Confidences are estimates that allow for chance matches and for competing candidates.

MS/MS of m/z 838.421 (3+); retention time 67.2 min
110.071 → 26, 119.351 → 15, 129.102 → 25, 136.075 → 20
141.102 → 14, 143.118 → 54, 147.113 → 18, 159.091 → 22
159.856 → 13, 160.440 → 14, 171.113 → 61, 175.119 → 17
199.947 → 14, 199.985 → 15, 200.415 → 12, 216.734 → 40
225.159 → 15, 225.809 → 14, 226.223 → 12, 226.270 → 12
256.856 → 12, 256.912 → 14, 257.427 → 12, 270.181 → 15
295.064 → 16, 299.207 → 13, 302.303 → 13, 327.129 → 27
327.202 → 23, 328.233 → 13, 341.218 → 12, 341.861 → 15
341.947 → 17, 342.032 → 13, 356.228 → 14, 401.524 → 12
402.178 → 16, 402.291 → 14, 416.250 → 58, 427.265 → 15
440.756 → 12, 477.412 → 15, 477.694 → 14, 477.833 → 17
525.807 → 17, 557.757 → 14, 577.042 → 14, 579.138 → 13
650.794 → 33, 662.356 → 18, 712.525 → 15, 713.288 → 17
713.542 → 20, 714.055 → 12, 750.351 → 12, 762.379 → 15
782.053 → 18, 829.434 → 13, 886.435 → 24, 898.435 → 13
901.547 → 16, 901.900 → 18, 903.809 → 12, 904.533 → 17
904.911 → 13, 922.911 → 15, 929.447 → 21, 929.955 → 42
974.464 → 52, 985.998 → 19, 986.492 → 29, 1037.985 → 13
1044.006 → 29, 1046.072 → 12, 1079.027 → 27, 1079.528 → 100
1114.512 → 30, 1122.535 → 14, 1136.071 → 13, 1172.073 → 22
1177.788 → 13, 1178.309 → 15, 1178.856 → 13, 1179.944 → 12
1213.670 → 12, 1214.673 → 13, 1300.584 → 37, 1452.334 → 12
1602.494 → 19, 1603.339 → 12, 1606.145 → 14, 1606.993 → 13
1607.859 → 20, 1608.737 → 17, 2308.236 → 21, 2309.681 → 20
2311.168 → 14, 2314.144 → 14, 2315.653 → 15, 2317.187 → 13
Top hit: AVVGLTKPFHYPNDPDNMTPTAK, 0.90
PTMs: none | Calculated monoisotopic mass: 2512.2420 Da | Intensity explained: 29% | Bonds covered: 10 of 22 | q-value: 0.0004 | Protein: Large ribosomal subunit protein uL23m (A0A0F7SHD2) | Position in protein: 306-328 | Organism: Phaffia rhodozyma
Fragment assignments: 147.113: y1; 416.250: y4; 762.379: y7; 974.464: y9; 1300.584: y12; 650.794: y12²⁺; 922.911: y16²⁺; 1122.535: y20²⁺; 1172.073: y21²⁺; 171.113: b2; 270.181: b3; 327.202: b4; 525.807: b10²⁺; 1213.670: b11; 129.102: y1-H2O; 143.118: a2; 299.207: a4; 327.129: int(PND); 110.071: Imm-H; 136.075: Imm-Y; 1214.673: b11 M+1

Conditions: Sample from Phaffia rhodozyma. Sample details: strain: CBS 6938; material: cells; time: 12 h culture; extract: K-ε-GG ubiquitin remnant peptide enrichment. The sample was digested using trypsin. Fragment spectra were generated by HCD and measured on Q Exactive HF-X.